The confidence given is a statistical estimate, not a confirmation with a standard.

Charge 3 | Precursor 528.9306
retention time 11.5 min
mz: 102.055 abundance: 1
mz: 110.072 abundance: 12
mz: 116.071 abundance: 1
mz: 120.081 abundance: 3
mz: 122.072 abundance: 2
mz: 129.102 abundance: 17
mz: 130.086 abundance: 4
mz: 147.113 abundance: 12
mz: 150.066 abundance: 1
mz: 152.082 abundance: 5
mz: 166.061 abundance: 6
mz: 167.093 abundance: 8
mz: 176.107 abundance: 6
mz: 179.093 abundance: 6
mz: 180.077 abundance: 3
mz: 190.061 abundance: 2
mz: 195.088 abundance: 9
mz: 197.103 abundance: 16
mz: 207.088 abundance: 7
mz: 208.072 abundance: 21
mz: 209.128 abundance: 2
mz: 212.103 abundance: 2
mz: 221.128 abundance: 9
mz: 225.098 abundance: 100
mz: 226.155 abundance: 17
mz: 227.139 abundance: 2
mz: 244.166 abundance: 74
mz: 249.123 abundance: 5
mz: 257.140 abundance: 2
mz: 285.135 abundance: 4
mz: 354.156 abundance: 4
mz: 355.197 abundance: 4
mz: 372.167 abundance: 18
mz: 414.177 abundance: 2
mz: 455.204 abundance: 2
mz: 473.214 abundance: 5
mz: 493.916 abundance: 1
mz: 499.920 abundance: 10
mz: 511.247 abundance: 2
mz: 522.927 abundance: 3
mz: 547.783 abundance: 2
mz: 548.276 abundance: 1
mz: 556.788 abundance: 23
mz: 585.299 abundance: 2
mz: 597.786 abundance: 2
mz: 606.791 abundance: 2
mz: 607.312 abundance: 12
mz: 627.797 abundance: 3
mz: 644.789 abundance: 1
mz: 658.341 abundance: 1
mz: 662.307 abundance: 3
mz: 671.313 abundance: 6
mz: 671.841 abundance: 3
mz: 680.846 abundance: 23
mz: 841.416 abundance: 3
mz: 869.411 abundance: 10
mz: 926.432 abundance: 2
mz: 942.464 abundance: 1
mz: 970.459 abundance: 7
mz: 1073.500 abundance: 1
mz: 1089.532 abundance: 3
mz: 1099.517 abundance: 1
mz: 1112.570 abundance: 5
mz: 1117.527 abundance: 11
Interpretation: SHFTPNSRSPTEPK (prob. 99%)
PTMs: none
Elemental formula: C68H105N21O23
Share of listed intensity explained: 77%
Bonds covered: 8 of 13
Species: Mus musculus
Fragment matches: {"E immonium": 102.055, "H immonium": 110.072, "F immonium": 120.081, "y1-H2O": 129.102, "y1-NH3": 130.086, "y1": 147.113, "a2": 197.103, "b2-H2O": 207.088, "PN internal": 212.103, "FT-CO internal": 221.128, "b2": 225.098, "y2-H2O": 226.155, "y2-NH3": 227.139, "y2": 244.166, "FT internal": 249.123, "HF-CO internal": 257.140, "HF internal": 285.135, "b3-H2O": 354.156, "y3-H2O": 355.197, "b3": 372.167, "b4-H2O": 455.204, "b4": 473.214, "y13 3+": 499.920, "parent-H2O 3+": 522.927, "y10-H2O 2+": 547.783, "y10-NH3 2+": 548.276, "y10 2+": 556.788, "b11-H2O 2+": 597.786, "b11 2+": 606.791, "y11 2+": 607.312, "y6": 658.341, "b12-H2O 2+": 662.307, "b12 2+": 671.313, "y12-H2O 2+": 671.841, "y12 2+": 680.846, "y10": 1112.570}

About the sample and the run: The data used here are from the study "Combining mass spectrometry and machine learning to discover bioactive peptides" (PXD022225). Sample from Mus musculus. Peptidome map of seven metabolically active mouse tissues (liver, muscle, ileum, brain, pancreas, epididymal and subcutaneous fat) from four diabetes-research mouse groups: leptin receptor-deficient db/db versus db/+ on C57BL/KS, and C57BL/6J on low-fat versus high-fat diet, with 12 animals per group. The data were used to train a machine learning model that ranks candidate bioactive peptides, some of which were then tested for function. No digest: the peptides were measured without adding a protease. Fragmentation method: HCD.